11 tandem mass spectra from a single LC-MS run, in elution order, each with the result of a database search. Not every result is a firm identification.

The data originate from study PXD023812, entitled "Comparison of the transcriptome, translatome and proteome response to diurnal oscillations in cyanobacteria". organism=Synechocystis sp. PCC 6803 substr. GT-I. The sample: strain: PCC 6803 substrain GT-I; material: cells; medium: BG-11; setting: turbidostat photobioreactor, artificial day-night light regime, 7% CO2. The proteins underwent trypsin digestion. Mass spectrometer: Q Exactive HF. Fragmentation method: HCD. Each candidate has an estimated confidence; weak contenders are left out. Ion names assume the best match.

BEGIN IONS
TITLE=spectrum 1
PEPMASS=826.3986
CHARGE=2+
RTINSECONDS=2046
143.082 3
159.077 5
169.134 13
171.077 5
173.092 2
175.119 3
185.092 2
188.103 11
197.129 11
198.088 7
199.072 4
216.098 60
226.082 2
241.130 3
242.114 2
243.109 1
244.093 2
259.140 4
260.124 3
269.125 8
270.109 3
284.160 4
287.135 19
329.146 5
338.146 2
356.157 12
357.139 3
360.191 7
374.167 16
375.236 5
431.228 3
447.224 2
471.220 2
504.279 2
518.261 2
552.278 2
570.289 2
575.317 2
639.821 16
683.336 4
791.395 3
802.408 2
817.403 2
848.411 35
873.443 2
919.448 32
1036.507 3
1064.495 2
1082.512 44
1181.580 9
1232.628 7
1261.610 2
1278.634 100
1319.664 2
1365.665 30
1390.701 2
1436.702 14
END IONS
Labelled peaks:
- y1, 175.119
- y3, 375.236
- y4, 504.279
- y5, 575.317
- y7, 791.395
- y8, 848.411
- y9, 919.448
- y10, 1082.512
- y11, 1181.580
- y12, 1278.634
- y12++, 639.821
- y13, 1365.665
- y13++, 683.336
- y14, 1436.702
- b2, 216.098
- b3, 287.135
- b4, 374.167
- b5, 471.220
- b6, 570.289
- y10-H2O, 1064.495
- y12-NH3, 1261.610
- b2-H2O, 198.088
- b2-NH3, 199.072
- b3-H2O, 269.125
- b3-NH3, 270.109
- b4-H2O, 356.157
- b4-NH3, 357.139
- b6-H2O, 552.278
- a2, 188.103
- a3, 259.140
- precursor-H2O++, 817.403
- AS internal, 159.077
- PV-CO internal, 169.134
- TA internal, 173.092
- SP internal, 185.092
- PV internal, 197.129
- AGS[Formyl]-H2O internal, 226.082
- TAS-H2O internal, 242.114
- AGS[Formyl] internal, 244.093
- TAS internal, 260.124
- SPV internal, 284.160
- PVY internal, 360.191
- PVYA internal, 431.228
- SPVY internal, 447.224
Top candidate: NTASPVYAGS[Formyl]TAESLR
Confidence: tentative, 55%
Close rivals: NTASPVYAGST[Formyl]AESLR (speculative, 35%)

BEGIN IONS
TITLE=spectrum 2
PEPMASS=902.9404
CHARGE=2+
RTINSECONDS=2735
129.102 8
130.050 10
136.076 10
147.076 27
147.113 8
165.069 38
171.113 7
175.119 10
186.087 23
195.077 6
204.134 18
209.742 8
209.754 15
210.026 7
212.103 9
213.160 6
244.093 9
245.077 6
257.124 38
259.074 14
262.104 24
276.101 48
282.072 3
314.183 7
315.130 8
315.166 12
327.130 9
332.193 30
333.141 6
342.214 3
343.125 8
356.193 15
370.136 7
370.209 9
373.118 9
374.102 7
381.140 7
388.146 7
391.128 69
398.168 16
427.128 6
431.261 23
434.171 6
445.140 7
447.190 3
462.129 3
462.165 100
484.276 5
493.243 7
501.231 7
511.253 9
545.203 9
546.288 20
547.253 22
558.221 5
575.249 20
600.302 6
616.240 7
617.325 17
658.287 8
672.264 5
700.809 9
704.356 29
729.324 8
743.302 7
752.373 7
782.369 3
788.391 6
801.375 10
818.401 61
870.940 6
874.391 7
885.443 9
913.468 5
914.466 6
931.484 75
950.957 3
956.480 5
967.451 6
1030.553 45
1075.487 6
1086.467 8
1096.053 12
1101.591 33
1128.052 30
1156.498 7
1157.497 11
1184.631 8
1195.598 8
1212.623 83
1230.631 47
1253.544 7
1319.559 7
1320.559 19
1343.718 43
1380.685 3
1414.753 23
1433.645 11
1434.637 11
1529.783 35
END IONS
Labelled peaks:
- y1, 147.113
- y2, 204.134
- y3, 332.193
- y4, 431.261
- y5, 546.288
- y6, 617.325
- y7, 704.356
- y8, 818.401
- y9, 931.484
- y10, 1030.553
- y11, 1101.591
- y12, 1230.631
- y13, 1343.718
- y14, 1414.753
- y15, 1529.783
- b2, 276.101
- b3, 391.128
- b4, 462.165
- b5, 575.249
- b8, 874.391
- y1-H2O, 129.102
- y3-H2O, 314.183
- y3-NH3, 315.166
- y6-NH3, 600.302
- y8-NH3, 801.375
- y9-H2O, 913.468
- y9-NH3, 914.466
- y12-H2O, 1212.623
- b2-CH4SO, 212.103
- b2-NH3, 259.074
- b3-CH4SO, 327.130
- b3-H2O, 373.118
- b3-NH3, 374.102
- b4-CH4SO, 398.168
- b4-NH3, 445.140
- b5-CH4SO, 511.253
- b5-NH3, 558.221
- b12-CH4SO, 1195.598
- a4, 434.171
- a5, 547.253
- precursor-CH4SO++, 870.940
- AV internal, 171.113
- QG internal, 186.087
- VI internal, 213.160
- QD internal, 244.093
- QDA internal, 315.130
- NSAD internal, 388.146
Top candidate: M[Oxidation]QDAIT[Formyl]AVINSADVQGK
Confidence: good, 90%
Close rivals: n/a
Precursor mass error: -0.6 ppm
Order not shown by the fragments: M1-Q2

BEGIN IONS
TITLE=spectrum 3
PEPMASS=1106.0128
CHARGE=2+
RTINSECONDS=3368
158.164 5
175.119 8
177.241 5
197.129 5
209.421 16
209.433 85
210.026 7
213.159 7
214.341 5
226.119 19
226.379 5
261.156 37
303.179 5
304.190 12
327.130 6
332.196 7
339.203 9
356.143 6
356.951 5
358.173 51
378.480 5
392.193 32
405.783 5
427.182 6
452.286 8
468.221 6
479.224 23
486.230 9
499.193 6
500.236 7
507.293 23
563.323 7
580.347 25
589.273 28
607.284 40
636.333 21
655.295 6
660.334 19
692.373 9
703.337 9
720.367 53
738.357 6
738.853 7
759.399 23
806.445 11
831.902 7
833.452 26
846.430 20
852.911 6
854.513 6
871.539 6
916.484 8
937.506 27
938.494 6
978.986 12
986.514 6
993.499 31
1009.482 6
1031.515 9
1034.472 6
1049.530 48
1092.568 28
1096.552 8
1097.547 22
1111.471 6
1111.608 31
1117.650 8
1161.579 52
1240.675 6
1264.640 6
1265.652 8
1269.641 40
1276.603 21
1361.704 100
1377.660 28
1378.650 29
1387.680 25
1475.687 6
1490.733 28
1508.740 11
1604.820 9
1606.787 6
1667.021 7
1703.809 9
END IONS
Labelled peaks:
- y1, 175.119
- y7, 759.399
- y8, 846.430
- y9, 993.499
- y10, 1092.568
- y13, 1361.704
- y14, 1508.740
- y14-H2O, 1490.733
- b6-H2O, 499.193
Top candidate: GMVN[Deamidated]GGWM[Oxidation]PTAVFSPESGITR
Confidence: good, 90%
Close rivals: n/a
Precursor mass error: -1.2 ppm
Order not shown by the fragments: G1-W7, P9-A11, P15-T20

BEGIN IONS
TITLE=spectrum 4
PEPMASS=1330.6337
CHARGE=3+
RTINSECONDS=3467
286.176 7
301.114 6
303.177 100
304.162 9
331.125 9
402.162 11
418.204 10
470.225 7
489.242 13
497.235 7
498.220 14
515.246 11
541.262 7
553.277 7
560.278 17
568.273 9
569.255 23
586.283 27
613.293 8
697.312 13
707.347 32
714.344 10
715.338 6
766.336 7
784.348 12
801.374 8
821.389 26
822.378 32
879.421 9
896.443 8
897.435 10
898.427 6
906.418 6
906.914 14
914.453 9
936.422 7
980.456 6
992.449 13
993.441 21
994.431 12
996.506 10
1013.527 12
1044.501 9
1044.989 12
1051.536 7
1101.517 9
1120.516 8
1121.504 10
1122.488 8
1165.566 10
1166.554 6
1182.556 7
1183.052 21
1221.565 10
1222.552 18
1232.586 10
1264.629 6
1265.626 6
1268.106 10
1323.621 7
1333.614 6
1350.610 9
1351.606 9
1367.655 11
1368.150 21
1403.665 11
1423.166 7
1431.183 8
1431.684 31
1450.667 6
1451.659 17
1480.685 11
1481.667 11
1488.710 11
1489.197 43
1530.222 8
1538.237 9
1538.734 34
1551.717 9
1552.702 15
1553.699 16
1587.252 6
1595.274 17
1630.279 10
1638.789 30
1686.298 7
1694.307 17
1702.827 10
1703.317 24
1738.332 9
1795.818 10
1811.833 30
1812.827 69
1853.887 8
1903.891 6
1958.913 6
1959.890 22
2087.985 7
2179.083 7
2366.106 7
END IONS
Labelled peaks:
- y2, 303.177
- y3, 418.204
- y4, 489.242
- y5, 560.278
- y6, 707.347
- y7, 822.378
- y8, 936.422
- y9, 993.441
- y10, 1121.504
- y11, 1222.552
- y12, 1350.610
- y13, 1451.659
- y14, 1552.702
- y16, 1812.827
- y16++, 906.914
- y17, 1959.890
- y17++, 980.456
- y18, 2087.985
- y18++, 1044.501
- y19++, 1101.517
- y20++, 1183.052
- y21++, 1232.586
- y22++, 1268.106
- y24++, 1367.655
- y26++, 1431.684
- y27++, 1489.197
- y28++, 1538.734
- y29++, 1595.274
- y30++, 1638.789
- y31++, 1702.827
- y32++, 1738.332
- b3, 286.176
- b5, 515.246
- b6, 586.283
- b7, 714.344
- b8, 801.374
- b9, 914.453
- b10, 1013.527
- y16-NH3, 1795.818
- y23-NH3++, 1323.621
- y26-NH3++, 1423.166
- y27-NH3++, 1480.685
- y28-NH3++, 1530.222
- y30-NH3++, 1630.279
- y31-NH3++, 1694.307
- b5-H2O, 497.235
- b5-NH3, 498.220
- b6-H2O, 568.273
- b6-NH3, 569.255
- b7-NH3, 697.312
- b8-NH3, 784.348
- b9-H2O, 896.443
- b9-NH3, 897.435
- b10-NH3, 996.506
- DNA internal, 301.114
- TDN internal, 331.125
- TDNA internal, 402.162
- YNKF internal, 553.277
- y12 13C, 1351.606
- y24++ 13C, 1368.150
- y14 13C, 1553.699
- y31++ 13C, 1703.317
Top candidate: ALTDNAQSLVN[Deamidated]GAAQAVYNKFPYTTQTQGNN[Deamidated]FAADQR
Confidence: tentative, 55%
Close rivals: ALTDNAQSLVN[Deamidated]GAAQAVYNKFPYTTQTQGN[Deamidated]NFAADQR (tentative, 40%)

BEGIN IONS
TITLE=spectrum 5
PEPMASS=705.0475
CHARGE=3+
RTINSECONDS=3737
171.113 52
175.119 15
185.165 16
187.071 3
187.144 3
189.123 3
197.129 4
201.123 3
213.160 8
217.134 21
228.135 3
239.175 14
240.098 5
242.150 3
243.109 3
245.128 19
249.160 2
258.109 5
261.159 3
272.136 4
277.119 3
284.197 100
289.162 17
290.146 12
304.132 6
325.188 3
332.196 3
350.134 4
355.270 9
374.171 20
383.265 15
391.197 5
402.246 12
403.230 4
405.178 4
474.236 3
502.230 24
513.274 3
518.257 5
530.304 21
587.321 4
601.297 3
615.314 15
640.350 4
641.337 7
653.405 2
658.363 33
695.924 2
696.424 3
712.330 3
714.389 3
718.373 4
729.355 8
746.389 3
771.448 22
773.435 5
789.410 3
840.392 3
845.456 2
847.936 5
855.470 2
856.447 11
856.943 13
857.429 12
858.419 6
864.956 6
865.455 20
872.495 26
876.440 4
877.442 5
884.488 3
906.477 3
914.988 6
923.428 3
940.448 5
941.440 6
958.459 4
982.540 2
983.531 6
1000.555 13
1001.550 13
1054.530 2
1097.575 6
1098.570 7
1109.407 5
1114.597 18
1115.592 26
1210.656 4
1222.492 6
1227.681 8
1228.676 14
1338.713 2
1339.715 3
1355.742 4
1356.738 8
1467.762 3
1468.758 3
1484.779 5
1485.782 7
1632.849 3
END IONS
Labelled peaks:
- y1, 175.119
- y2, 289.162
- y3, 402.246
- y4, 530.304
- y5, 658.363
- y6, 771.448
- y7, 872.495
- y8, 1000.555
- y9, 1114.597
- y10, 1227.681
- y13, 1632.849
- y14++, 865.455
- y15++, 914.988
- b2, 171.113
- b3, 284.197
- b4, 383.265
- y2-NH3, 272.136
- y4-NH3, 513.274
- y5-NH3, 641.337
- y7-NH3, 855.470
- y8-H2O, 982.540
- y8-NH3, 983.531
- y9-NH3, 1097.575
- y10-NH3, 1210.656
- y11-H2O, 1338.713
- y12-H2O, 1467.762
- y14-H2O++, 856.447
- y14-NH3++, 856.943
- a4, 355.270
- VI-CO internal, 185.165
- VP internal, 197.129
- VI internal, 213.160
- PF-CO internal, 217.134
- LN internal, 228.135
- LQ internal, 242.150
- NQ internal, 243.109
- PF internal, 245.128
- FE internal, 277.119
- PFE internal, 374.171
- y8 13C, 1001.550
- y9-NH3 13C, 1098.570
- y9 13C, 1115.592
- y10 13C, 1228.676
- y11-H2O 13C, 1339.715
- y12-H2O 13C, 1468.758
Top candidate: AVIVPFEQ[Deamidated]LNQTLQQINR with an M+1 precursor
Confidence: good, 85%
Close rivals: n/a
Order not shown by the fragments: A1-V2, F6-Q8

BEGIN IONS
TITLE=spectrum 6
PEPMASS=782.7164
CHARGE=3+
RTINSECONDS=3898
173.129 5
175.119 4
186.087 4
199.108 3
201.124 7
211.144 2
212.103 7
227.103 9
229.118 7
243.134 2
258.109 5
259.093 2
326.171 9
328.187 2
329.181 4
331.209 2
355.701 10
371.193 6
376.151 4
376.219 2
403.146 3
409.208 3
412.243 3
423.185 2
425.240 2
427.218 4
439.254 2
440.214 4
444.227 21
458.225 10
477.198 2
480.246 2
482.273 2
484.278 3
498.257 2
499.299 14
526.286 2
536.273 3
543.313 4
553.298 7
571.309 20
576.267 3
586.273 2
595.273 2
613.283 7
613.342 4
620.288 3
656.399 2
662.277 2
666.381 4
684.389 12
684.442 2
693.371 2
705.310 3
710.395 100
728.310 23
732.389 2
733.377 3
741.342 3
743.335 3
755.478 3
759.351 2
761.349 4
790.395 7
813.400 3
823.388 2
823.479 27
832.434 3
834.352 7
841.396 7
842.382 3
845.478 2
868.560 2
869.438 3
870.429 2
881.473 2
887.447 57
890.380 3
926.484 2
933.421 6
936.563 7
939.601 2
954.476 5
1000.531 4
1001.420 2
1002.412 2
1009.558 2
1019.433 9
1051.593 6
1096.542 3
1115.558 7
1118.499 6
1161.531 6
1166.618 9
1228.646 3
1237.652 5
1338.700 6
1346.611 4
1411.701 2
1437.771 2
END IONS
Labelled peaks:
- y3, 376.219
- y5, 620.288
- y6, 733.377
- y7, 790.395
- y8, 887.447
- y8++, 444.227
- y9, 1000.531
- y10, 1115.558
- y11, 1228.646
- b2, 186.087
- b6, 662.277
- b7, 761.349
- b9, 1019.433
- b10, 1118.499
- b12, 1346.611
- y8-H2O, 869.438
- y8-NH3, 870.429
- b7-H2O, 743.335
- b9-H2O, 1001.420
- b9-NH3, 1002.412
- DIP internal, 326.171
- VLD internal, 328.187
- PYD internal, 376.151
- LDIP internal, 439.254
- PYDT internal, 477.198
- PYDTV internal, 576.267
- PGLS[Formyl]ET internal, 613.283
- PYDTVE internal, 705.310
Top candidate: NAPYDTVEEVLDIPGLS[Formyl]ETQK
Confidence: good, 85%
Close rivals: n/a
Precursor mass error: -0.0 ppm
Order not shown by the fragments: N1-A2, P3-T6, S17-E18, T19-K21

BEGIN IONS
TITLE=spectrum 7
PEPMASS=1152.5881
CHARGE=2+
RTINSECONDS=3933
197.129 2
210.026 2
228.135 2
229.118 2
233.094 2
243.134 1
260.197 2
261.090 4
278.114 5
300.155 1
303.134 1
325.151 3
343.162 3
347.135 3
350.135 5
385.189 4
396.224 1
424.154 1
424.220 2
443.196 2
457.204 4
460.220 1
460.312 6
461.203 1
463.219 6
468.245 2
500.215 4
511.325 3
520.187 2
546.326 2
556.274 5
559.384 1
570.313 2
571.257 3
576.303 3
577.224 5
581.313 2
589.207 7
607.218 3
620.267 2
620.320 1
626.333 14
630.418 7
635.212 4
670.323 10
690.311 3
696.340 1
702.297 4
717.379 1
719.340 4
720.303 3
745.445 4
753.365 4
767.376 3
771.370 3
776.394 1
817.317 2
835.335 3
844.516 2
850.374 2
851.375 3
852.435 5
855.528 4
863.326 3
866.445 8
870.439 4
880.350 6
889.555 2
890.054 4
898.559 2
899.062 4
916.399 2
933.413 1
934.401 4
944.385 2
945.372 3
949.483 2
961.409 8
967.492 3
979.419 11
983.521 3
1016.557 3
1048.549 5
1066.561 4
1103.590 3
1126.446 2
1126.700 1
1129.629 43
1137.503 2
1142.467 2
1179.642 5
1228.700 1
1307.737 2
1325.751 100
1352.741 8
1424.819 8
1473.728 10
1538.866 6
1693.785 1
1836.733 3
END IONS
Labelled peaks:
- y2, 260.197
- y4, 460.312
- y5, 559.384
- y6, 630.418
- y7, 745.445
- y8, 844.516
- y11, 1129.629
- y12, 1228.700
- y13, 1325.751
- y14, 1424.819
- y15, 1538.866
- b2, 261.090
- b3, 424.154
- b7, 880.350
- b8, 979.419
- y13-H2O, 1307.737
- b4-H2O, 520.187
- b5-H2O, 635.212
- b7-NH3, 863.326
- b8-H2O, 961.409
- a2, 233.094
- VP internal, 197.129
- LN internal, 228.135
- S[Formyl]L internal, 229.118
- YN internal, 278.114
- NS[Formyl]L-H2O internal, 325.151
- NS[Formyl]L internal, 343.162
- VPGM internal, 385.189
- NS[Formyl]LN internal, 457.204
- PGMVD internal, 500.215
- PGMVDA internal, 571.257
- PVPGMV internal, 581.313
Top candidate: EMYNS[Formyl]LNVPVPGMVDAVTVLK
Confidence: good, 85%
Close rivals: n/a
Precursor mass error: +3.3 ppm
Order not shown by the fragments: E1-M2, N4-L6, P11-M13, T18-V19, L20-K21

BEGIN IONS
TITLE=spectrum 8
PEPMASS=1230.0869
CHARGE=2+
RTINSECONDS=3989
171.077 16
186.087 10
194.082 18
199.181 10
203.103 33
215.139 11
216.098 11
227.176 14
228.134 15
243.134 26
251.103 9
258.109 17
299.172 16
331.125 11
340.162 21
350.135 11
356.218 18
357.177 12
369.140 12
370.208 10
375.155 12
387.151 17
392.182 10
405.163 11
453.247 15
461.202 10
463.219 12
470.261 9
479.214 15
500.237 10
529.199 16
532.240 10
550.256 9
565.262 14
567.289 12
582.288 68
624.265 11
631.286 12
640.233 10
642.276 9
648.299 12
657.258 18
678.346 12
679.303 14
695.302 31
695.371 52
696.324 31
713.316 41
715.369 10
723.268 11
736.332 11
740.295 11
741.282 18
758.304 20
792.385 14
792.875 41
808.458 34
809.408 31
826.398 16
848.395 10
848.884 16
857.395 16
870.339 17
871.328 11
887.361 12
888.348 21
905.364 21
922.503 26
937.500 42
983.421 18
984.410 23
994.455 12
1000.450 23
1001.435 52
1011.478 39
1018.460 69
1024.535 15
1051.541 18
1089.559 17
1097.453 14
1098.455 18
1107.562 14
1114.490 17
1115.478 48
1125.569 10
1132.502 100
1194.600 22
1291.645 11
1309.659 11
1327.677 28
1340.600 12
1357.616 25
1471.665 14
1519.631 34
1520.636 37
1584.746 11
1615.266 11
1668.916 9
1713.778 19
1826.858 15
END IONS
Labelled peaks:
- y2, 203.103
- y13, 1327.677
- b2, 186.087
- b6, 529.199
- b7, 657.258
- b8, 758.304
- b9, 905.364
- b10, 1018.460
- b11, 1132.502
- b14, 1357.616
- b15, 1471.665
- b16, 1584.746
- b17, 1713.778
- b18, 1826.858
- y13-H2O, 1309.659
- b7-NH3, 640.233
- b8-H2O, 740.295
- b8-NH3, 741.282
- b9-H2O, 887.361
- b9-NH3, 888.348
- b10-H2O, 1000.450
- b10-NH3, 1001.435
- b11-H2O, 1114.490
- b11-NH3, 1115.478
- b14-NH3, 1340.600
- ANL internal, 299.172
- NPGA internal, 340.162
- LEL internal, 356.218
- NLE internal, 357.177
- ESTS internal, 405.163
- PGANL internal, 453.247
- NLEL internal, 470.261
- PGANLE internal, 582.288
Top candidate: NAGGN[Deamidated]NQTFINPGANLELIESTSP
Confidence: tentative, 45%
Close rivals: NAGGNN[Deamidated]QTFINPGANLELIESTSP (tentative, 40%); N[Deamidated]AGGNNQTFINPGANLELIESTSP (speculative, 5%)

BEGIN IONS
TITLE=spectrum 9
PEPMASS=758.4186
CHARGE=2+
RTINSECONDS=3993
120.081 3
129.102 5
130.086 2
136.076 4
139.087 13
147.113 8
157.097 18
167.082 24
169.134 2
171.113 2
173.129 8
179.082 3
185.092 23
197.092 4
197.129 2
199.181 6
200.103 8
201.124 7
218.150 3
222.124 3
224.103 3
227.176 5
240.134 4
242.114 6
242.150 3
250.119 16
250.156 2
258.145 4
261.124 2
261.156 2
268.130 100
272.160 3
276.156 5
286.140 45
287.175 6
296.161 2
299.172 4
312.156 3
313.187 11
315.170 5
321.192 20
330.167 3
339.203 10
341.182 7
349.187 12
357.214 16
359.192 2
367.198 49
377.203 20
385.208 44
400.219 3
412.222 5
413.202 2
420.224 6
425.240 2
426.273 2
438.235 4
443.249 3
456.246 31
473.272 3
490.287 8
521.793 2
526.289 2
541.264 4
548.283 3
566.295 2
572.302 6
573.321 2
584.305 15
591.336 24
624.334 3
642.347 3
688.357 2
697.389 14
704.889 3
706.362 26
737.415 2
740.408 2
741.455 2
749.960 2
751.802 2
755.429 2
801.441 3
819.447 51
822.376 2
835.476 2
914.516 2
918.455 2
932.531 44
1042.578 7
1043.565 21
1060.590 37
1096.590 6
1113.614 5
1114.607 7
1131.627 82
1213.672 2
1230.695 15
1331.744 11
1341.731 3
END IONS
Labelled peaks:
- y1, 147.113
- y2, 276.156
- y3, 377.203
- y4, 490.287
- y5, 591.336
- y6, 706.362
- y7, 819.447
- y8, 932.531
- y9, 1060.590
- y10, 1131.627
- y11, 1230.695
- y12, 1331.744
- b2, 185.092
- b3, 286.140
- b4, 385.208
- b5, 456.246
- b6, 584.305
- b7, 697.389
- y1-H2O, 129.102
- y1-NH3, 130.086
- y3-H2O, 359.192
- y5-H2O, 573.321
- y6-H2O, 688.357
- y7-H2O, 801.441
- y8-H2O, 914.516
- y9-H2O, 1042.578
- y9-NH3, 1043.565
- y9-H2O++, 521.793
- y10-H2O, 1113.614
- y10-NH3, 1114.607
- y11-NH3, 1213.672
- b2-H2O, 167.082
- b3-H2O, 268.130
- b4-H2O, 367.198
- b5-H2O, 438.235
- b6-H2O, 566.295
- a2, 157.097
- a3, 258.145
- a4, 357.214
- VA internal, 171.113
- TV-CO internal, 173.129
- II-CO internal, 199.181
- AQ internal, 200.103
- TV internal, 201.124
- II internal, 227.176
- QI internal, 242.150
- TVA internal, 272.160
- VAQ internal, 299.172
- IDT-H2O internal, 312.156
- AQI internal, 313.187
- IDT internal, 330.167
- TVAQ internal, 400.219
- AQII internal, 426.273
- IIDT internal, 443.249
Top candidate: [Delta:H(2)C(2)]-ASTVAQIIDTLTEK
Confidence: good, 90%
Close rivals: n/a
Precursor mass error: +2.3 ppm
Order not shown by the fragments: A1-S2

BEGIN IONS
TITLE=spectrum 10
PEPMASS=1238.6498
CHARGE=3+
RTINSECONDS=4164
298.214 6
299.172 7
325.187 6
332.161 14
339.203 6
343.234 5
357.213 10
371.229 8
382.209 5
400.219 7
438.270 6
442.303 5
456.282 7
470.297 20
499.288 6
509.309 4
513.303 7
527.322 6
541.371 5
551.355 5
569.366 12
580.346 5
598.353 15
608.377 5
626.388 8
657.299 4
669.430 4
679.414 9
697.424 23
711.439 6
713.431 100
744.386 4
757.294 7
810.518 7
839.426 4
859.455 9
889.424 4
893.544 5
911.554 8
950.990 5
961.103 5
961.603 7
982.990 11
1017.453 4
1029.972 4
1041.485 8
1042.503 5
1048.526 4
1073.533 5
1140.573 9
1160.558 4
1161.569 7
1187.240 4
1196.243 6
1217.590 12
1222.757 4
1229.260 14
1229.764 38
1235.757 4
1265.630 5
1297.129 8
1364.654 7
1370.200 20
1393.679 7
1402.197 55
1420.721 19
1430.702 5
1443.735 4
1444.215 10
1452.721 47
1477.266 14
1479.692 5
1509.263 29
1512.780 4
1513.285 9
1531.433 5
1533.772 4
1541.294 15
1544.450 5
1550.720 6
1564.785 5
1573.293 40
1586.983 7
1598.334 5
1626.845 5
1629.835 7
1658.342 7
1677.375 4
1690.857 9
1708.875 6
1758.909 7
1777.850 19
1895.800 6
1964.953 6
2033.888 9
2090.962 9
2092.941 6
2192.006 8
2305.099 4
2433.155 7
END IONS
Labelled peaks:
- y7, 713.431
- y14++, 744.386
- y17, 1964.953
- y17++, 982.990
- y23++, 1297.129
- y25++, 1402.197
- y26++, 1452.721
- y27++, 1509.263
- y29++, 1573.293
- y30++, 1629.835
- y31++, 1658.342
- y32++, 1708.875
- b3, 298.214
- b5, 456.282
- b6, 569.366
- b7, 626.388
- b8, 697.424
- b10, 911.554
- b27++, 1443.735
- y17-CH4SO++, 950.990
- y25-CH4SO++, 1370.200
- y25-NH3++, 1393.679
- y26-CH4SO++, 1420.721
- y26-NH3++, 1444.215
- y27-CH4SO++, 1477.266
- y29-CH4SO++, 1541.294
- y29-NH3++, 1564.785
- b5-H2O, 438.270
- b6-H2O, 551.355
- b7-H2O, 608.377
- b8-H2O, 679.414
- b10-H2O, 893.544
- a6, 541.371
- a8, 669.430
- QGL internal, 299.172
- GIGP internal, 325.187
- VVTG internal, 357.213
- VTGL internal, 371.229
- PIGN internal, 382.209
Top candidate: VVVTGLGAITPIGNTLQDYWQGLM[Oxidation]EGRN[Deamidated]GIGPITR
Confidence: good, 85%
Close rivals: n/a
Precursor mass error: +0.8 ppm
Order not shown by the fragments: P11-I12, G13-D18, Y19-Q21, G22-R27, G29-R35

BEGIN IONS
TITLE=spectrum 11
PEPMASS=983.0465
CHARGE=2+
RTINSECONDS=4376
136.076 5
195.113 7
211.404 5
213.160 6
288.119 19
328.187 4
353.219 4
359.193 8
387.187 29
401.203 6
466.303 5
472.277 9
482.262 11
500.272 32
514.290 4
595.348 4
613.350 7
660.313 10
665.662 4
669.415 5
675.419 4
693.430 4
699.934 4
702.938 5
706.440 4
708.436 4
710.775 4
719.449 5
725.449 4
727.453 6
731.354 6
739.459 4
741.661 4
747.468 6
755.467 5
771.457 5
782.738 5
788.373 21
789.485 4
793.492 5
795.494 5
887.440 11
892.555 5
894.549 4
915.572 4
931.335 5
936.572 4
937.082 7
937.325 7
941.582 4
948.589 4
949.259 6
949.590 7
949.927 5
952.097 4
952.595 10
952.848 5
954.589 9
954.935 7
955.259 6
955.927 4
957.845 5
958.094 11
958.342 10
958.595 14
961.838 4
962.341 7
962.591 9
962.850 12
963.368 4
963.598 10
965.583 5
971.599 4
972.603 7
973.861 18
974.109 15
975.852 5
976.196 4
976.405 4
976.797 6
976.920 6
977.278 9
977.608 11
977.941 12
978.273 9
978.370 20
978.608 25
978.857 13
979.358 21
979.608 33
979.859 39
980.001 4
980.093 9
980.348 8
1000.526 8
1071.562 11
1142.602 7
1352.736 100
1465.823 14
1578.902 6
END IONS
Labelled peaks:
- y5, 660.313
- y6, 731.354
- y7, 788.373
- y8, 887.440
- y9, 1000.526
- y10, 1071.562
- y11, 1142.602
- y13, 1352.736
- y14, 1465.823
- y15, 1578.902
- b3, 288.119
- b4, 387.187
- b5, 500.272
- b6, 613.350
- b5-H2O, 482.262
- b6-H2O, 595.348
- a4, 359.193
- a5, 472.277
- DVI internal, 328.187
- PLAA internal, 353.219
- PLAAL internal, 466.303
Top candidate: TADVIIPLAALVGAPLC[Carbamidomethyl]S[Formyl]R
Confidence: good, 85%
Close rivals: n/a
Precursor mass error: +1.0 ppm
Order not shown by the fragments: T1-D3, P7-L8, P15-R19